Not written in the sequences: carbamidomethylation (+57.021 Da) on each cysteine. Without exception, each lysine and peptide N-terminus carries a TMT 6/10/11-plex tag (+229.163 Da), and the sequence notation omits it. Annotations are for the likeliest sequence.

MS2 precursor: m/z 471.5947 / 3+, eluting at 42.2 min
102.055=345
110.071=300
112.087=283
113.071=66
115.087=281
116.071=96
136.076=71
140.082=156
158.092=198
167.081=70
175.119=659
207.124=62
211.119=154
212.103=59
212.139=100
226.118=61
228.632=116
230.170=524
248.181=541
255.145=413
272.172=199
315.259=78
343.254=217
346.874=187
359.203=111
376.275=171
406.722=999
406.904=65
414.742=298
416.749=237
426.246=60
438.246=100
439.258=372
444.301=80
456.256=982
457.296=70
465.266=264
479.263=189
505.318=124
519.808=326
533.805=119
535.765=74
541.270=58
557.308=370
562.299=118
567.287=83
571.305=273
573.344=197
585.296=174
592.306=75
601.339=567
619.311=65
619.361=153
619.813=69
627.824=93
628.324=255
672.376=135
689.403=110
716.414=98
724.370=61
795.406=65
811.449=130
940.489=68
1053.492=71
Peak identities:
m/z 175.12: y1+ +R
m/z 272.17: y2+ +P
m/z 359.20: y3+ +S
m/z 456.26: y4+ +P
m/z 228.63: y4++
m/z 585.30: y5+ +E
m/z 406.72: y7++ +AR
m/z 535.77: y9++ +EE
m/z 343.25: b1+ +L
m/z 601.34: b3+ +EE
m/z 672.38: b4+ +A
m/z 414.74: b5++ +R
m/z 479.26: b6++ +E
m/z 571.31: b8++ +PS
m/z 158.09: y1-NH3+
m/z 255.15: y2-NH3+
m/z 438.25: y4-H2O+
m/z 567.29: y5-H2O+
m/z 724.37: y6-NH3+
m/z 795.41: y7-NH3+
m/z 1053.49: y9-NH3+
m/z 811.45: b5-NH3+
m/z 940.49: b6-NH3+
m/z 562.30: b8-H2O++
m/z 315.26: a1+
m/z 444.30: a2+
m/z 573.34: a3+
m/z 102.06: imm. E
m/z 112.09: imm. R-NH3
m/z 230.17: whole tag
Sequence: LEEAREPSPR [very high]
PTMs: only the fixed ones
Formula: C57[13C]4H102N17[15N]O20
Bond coverage: 8 of 9
Organism: Mus musculus
Order not fixed by the main ion series: none

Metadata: The sample is from Mus musculus. Lysis in urea, Lys-C/trypsin digestion, TMT10plex labelling, pooled, basic pH reverse-phase fractionation into 18 fractions, nanoLC-MS/MS on Q Exactive Plus, data-dependent acquisition. Recorded for this sample: material: primary lung fibroblasts; tmt channels: control, hypoosmotic, hyperosmotic, low temperature, high temperature (duplicates) mixed in one run. The enzyme used for digestion was trypsin. The peptide ions were fragmented by HCD.